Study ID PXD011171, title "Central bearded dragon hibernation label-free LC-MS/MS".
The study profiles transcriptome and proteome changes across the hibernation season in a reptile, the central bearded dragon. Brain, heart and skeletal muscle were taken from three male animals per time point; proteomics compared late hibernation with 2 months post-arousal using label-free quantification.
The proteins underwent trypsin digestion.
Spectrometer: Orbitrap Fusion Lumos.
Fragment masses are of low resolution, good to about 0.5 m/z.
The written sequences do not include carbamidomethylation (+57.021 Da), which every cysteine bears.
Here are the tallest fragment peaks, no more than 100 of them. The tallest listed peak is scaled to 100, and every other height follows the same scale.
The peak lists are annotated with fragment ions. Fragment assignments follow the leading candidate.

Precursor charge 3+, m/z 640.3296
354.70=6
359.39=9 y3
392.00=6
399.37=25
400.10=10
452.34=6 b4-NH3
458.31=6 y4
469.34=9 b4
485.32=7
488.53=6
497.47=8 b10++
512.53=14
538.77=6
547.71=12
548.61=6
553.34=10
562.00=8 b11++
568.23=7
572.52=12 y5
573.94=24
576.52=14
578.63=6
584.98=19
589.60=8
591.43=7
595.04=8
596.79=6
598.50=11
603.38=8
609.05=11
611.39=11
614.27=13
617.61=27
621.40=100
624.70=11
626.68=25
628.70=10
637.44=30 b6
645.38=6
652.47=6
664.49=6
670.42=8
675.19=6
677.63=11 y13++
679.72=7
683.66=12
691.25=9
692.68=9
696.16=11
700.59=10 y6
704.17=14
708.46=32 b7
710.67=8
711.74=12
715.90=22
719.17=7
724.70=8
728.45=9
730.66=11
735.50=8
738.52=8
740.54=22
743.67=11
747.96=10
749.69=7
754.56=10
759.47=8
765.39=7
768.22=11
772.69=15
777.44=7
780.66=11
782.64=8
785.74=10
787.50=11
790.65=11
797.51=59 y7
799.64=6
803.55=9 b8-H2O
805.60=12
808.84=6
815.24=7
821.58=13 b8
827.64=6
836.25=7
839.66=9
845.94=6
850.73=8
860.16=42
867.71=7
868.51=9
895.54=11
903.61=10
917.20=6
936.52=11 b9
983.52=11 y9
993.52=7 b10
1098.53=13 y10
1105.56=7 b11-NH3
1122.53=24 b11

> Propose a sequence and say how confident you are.
QRPSPAALDGEPQNVSPR, near certain, 99%

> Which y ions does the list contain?
y3, y4, y5, y6, y7, y9, y10 and y13.

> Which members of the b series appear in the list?
b4, b6, b7, b8, b9, b10 and b11.

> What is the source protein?
peptidylprolyl isomerase (FKBP15, A0ABM5F5D8), residues 981 to 998.